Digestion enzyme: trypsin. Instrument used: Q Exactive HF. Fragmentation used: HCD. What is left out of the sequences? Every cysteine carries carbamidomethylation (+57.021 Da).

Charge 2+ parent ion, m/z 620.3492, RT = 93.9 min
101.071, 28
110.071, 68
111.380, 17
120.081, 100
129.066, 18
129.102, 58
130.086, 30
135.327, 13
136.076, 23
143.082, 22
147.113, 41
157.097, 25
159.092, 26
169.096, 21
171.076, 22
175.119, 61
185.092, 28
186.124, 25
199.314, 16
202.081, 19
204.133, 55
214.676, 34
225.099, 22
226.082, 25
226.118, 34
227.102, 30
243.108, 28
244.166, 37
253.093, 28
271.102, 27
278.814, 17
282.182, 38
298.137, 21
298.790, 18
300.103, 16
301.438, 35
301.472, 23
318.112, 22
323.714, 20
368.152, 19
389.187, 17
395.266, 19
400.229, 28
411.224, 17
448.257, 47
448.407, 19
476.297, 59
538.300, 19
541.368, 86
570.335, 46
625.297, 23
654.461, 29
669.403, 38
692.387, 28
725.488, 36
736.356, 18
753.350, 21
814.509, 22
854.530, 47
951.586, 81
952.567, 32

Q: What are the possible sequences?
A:
1) GGSSPEALPALLK	0.99

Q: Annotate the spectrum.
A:
129.102,y1-H2O
130.086,y1-NH3
147.113,y1
202.081,b3
271.102,b4-H2O
282.182,int. ALP
298.137,int. PEA
368.152,b5-H2O
395.266,int. LPAL
411.224,int. PEAL
476.297,y9++
541.368,y5
654.461,y6
725.488,y7
854.530,y8
951.586,y9